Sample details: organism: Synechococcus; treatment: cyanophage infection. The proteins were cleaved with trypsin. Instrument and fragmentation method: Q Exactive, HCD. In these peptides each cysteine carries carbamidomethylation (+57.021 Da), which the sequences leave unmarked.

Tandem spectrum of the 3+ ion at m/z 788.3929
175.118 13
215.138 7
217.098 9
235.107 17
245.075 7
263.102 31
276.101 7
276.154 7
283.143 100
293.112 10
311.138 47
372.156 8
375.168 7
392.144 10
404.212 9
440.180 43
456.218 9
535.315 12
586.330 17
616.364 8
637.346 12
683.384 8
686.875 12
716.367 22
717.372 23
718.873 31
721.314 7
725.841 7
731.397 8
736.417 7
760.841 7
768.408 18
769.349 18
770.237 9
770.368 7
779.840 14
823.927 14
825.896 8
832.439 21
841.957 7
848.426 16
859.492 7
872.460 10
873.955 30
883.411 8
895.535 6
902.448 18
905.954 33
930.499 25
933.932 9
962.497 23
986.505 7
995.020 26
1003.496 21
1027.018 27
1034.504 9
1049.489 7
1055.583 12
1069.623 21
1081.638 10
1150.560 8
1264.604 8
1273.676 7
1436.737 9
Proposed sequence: FYEIM[+15.9949]QVYGM[+15.9949]PLKDVIQEK
Match confidence: 99%
Molecular formula: C108H167N23O32S2
Intensity explained: 58%
Backbone bonds with an ion: 13 of 18
Neutral mass: 2362.157 Da
Residues the ladder does not order: F1-Y2, G9-M10, P11-L12, V15-I16, E18-K19
Peak assignments: 276.154 = y2 +EK, 404.212 = y3 +Q, 616.364 = y5 +VI, 731.397 = y6 +D, 859.492 = y7 +K, 1069.623 = y9 +PL, 535.315 = y9 2+, 1273.676 = y11 +GM[+15.9949], 637.346 = y11 2+, 1436.737 = y12 +Y, 718.873 = y12 2+, 768.408 = y13 2+ +V, 832.439 = y14 2+ +Q, 905.954 = y15 2+ +M[+15.9949], 962.497 = y16 2+ +I, 1027.018 = y17 2+ +E, 311.138 = b2 +FY, 440.180 = b3 +E, 686.875 = y12-CH4SO 2+, 823.927 = y14-NH3 2+, 873.955 = y15-CH4SO 2+, 930.499 = y16-CH4SO 2+, 995.020 = y17-CH4SO 2+, 283.143 = a2, 276.101 = int M[+15.9949]Q, 293.112 = int YE, 375.168 = int M[+15.9949]QV